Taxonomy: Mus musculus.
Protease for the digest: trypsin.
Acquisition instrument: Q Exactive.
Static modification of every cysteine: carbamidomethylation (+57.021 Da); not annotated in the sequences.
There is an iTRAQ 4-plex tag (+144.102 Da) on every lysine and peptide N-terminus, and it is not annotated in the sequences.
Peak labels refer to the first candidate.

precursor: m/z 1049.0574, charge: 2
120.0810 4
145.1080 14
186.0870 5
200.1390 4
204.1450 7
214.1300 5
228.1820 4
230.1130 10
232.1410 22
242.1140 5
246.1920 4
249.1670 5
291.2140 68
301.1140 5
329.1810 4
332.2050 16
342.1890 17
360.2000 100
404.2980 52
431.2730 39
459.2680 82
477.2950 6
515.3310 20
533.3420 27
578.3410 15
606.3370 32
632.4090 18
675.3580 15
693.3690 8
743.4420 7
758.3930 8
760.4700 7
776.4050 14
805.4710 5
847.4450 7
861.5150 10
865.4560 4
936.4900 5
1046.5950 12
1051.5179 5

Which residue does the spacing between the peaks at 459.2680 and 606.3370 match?
The gap equals 147.0690 and corresponds to phenylalanine (F), which has a residue mass of 147.0684.

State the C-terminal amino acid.
Residue: lysine (K).

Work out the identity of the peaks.
y(1) at 291.21, y(2) at 404.30, y(3) at 533.34, y(4) at 632.41, y(5) at 760.47, y(6) at 861.52, y(8) at 1046.60, b(1) at 232.14, b(2) at 360.20, b(3) at 459.27, b(4) at 606.34, b(5) at 693.37, b(7) at 865.46, b(8) at 936.49, b(9) at 1051.52, y(3)-H2O at 515.33, y(5)-NH3 at 743.44, b(2)-H2O at 342.19, b(5)-H2O at 675.36, b(6)-H2O at 776.41, b(7)-H2O at 847.45, a(1) at 204.15, a(2) at 332.21, a(3) at 431.27, a(4) at 578.34, internal GQ at 186.09, internal QT at 230.11, internal DGQ at 301.11, internal TQV at 329.18, imm F at 120.08, cleaved tag at 145.11

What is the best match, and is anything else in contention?
* SQVFSTAADGQTQVEIK - almost certain

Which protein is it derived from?
Stress-70 protein, mitochondrial (Hspa9, P38647), residues 469 to 485.